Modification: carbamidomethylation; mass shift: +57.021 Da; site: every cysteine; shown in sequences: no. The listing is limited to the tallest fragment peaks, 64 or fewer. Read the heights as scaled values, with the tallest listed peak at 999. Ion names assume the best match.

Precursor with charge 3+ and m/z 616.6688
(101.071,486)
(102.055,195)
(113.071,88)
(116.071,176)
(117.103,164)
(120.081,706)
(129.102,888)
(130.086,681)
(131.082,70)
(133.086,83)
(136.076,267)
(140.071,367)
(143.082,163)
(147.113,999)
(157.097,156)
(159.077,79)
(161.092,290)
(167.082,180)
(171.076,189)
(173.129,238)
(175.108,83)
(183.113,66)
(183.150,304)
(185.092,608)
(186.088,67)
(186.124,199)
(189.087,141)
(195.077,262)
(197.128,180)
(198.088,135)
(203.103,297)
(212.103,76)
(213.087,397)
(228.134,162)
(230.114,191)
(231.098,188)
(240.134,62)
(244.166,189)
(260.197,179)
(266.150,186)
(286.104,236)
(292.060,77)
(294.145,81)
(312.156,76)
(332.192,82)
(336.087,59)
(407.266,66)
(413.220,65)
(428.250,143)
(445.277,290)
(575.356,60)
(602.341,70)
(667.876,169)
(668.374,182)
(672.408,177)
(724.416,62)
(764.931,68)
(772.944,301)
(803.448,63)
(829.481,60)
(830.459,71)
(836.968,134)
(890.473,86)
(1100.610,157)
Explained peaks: {"147.113": "y1 +K", "332.192": "y3 +GQ", "445.277": "y4 +L", "667.876": "y12^2", "724.416": "y13^2 +I", "772.944": "y14^2 +P", "830.459": "y15^2 +D", "189.087": "b2 +TS", "1100.610": "b10", "129.102": "y1-18", "130.086": "y1-17", "428.250": "y4-17", "171.076": "b2-18", "286.104": "b3-18", "161.092": "a2", "101.071": "imm Q", "120.081": "imm F", "668.374": "y12^2 iso1"}
First choice: TSDPIAVRFLTSDLGQK
Assignment confidence: high
Mods: none | Molecular formula: C81H134N22O27 | Intensity explained: 46% | Bonds covered: 8 of 16 | Protein's organism: Mus musculus | Order taken from the database: T1-S2, A6-L10, T11-D13, G15-Q16
Apparently also in the isolation window: ETVQTTEDQILKRDMPPAFIK, 4+, precursor 615.83. Ions: b2 231.098, y2 260.197, y3 407.266, y5 575.356, y6 672.408, y7 803.448

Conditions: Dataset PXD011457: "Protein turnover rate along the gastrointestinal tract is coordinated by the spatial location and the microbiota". The sample material stems from Mus musculus. Conditions of this sample: fraction: SAX fraction pH 11. The proteins had been digested by trypsin. Fragmentation method: HCD.